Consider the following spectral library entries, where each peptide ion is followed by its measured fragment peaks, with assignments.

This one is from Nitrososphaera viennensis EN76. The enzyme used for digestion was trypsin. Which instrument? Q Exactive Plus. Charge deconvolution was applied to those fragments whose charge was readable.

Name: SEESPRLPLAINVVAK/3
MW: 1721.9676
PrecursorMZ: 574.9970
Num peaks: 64
120.081 127
126.055 227
129.102 244 y_1-H2O
130.050 42
130.086 80 y_1-NH3
136.076 28
143.118 175 internal VA-CO
144.065 33
147.076 46
147.113 205 y_1
154.050 190
157.134 32
171.076 277
171.113 117 internal VA
172.061 33
175.090 38
182.058 23
183.077 25
183.150 39
187.145 103
189.087 999 a_2
199.071 79 b_2-H2O
199.180 41
200.103 25
200.139 35 y_2-H2O
201.123 23 y_2-NH3
203.085 28
205.097 50
215.139 123
217.082 769 b_2
218.150 270 y_2
227.176 45
228.134 80 internal IN
241.081 28
276.166 346
277.084 22
282.144 23
299.172 55 internal AIN
300.154 26
313.188 21 internal NVV
317.219 132 y_3
327.202 28 internal INV
328.113 27 b_3-H2O
346.126 36 b_3
349.151 61
416.288 42 y_4
442.260 21
530.331 96 y_5
546.311 37
643.415 58 y_6
645.911 71 y_12++
679.379 34
689.439 158 y_13++
714.448 133 y_7
753.952 310 y_14++
799.397 44 b_7
864.492 38
924.580 23 y_9
950.485 20
1080.586 28 b_10
1091.624 28
1147.711 108
1190.690 41
1504.999 20
Conf.: very high

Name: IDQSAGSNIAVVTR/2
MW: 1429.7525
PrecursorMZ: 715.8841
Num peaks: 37
101.072 355 imm. Q
129.102 174
132.065 29
171.459 29
175.119 92 y_1
177.539 30
188.103 44 internal QS-CO
198.087 66 internal QS-H2O
201.123 61 a_2
216.099 81 internal QS
223.227 51
229.119 177 b_2
244.093 187 internal DQ
246.145 32
269.933 31
276.167 222 y_2
313.116 46
331.128 52
357.176 84 b_3
375.233 288 y_3
384.152 93
426.198 30 b_4-H2O
474.303 133 y_4
486.455 30
545.339 357 y_5
547.710 32
592.825 49 y_12-H2O++
658.419 64 y_6
751.379 32
772.459 166 y_7
859.501 161 y_8
916.520 999 y_9
987.559 505 y_10
988.545 118
1074.589 557 y_11
1185.597 37
1423.760 34
Conf.: very high

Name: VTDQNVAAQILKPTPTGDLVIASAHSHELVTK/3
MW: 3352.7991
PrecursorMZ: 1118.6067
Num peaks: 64
230.150 39 y_2-H2O
242.185 36 internal LK
243.108 34 internal QN
244.092 35 internal DQ
248.160 242 y_2
271.140 66 internal AAQ
313.187 85 internal AQI
333.176 50
347.228 62 y_3
358.137 56 internal DQN
384.224 98 internal AAQI
457.202 54 internal DQNV
459.184 66 internal TDQN
460.313 100 y_4
475.756 36 y_8++
497.306 83
540.242 37 b_5-H2O
541.227 133 b_5-NH3
558.251 295 b_5
589.356 45 y_5
612.295 124
629.314 63
640.297 130 b_6-NH3
657.319 298 b_6
696.390 35 y_13++
700.333 49
711.333 68 b_7-NH3
726.414 77 y_6
728.357 103 b_7
782.379 45
799.396 110 b_8
810.431 65
813.444 199 y_7
909.495 45
927.453 159 b_9
950.504 233 y_8
1021.548 108 y_9
1022.569 113
1040.532 163 b_10
1108.571 365 y_10
1113.274 38
1153.623 108 b_11
1179.615 473 y_11
1278.218 73 y_24++
1292.696 445 y_12
1313.744 103 y_25++
1391.764 113 y_13
1399.278 101
1447.790 40
1455.812 78 y_28++
1456.342 33
1504.293 49 b_29++
1504.832 147
1553.830 131 b_30++
1577.818 35
1874.999 308 y_18
2073.100 999 y_20
2201.198 394 y_21
2314.280 245 y_22
2427.356 191 y_23
2537.392 124 y_24-H2O
2626.449 150 y_25
2697.492 697 y_26
3353.806 643 prec
Conf.: very high

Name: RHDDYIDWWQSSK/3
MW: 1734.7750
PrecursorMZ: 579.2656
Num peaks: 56
129.102 159 y_1-H2O
130.065 140
130.086 42 y_1-NH3
132.081 60
136.076 495 imm. Y
147.113 85 y_1
149.045 36
155.081 22
159.092 775 imm. W
167.056 41
175.119 48
180.102 162
197.129 24
205.099 26 b_3++
221.089 26
234.144 65 y_2
239.096 31
249.160 42
249.740 22
262.614 206 b_4++
270.181 25
274.119 85 internal DW-CO
284.103 28
284.162 26
284.239 24
302.115 35 internal DW
315.143 29 internal WQ
321.176 263 y_3
330.150 61
344.147 43 b_5++
347.202 27
355.069 94
357.066 249
409.195 26 b_3
413.213 24
432.208 80 y_4-NH3
449.236 188 y_4
468.293 36
475.006 30
488.192 49 internal DWW
507.193 30 b_4-NH3
524.221 956 b_4
556.311 27
575.312 59
635.316 402 y_5
659.291 27 a_5
687.284 999 b_5
776.392 56
800.372 52 b_6
821.393 265 y_6
823.382 30
833.451 53
915.391 289 b_7
919.414 33
936.413 276 y_7
937.430 170
Conf.: very high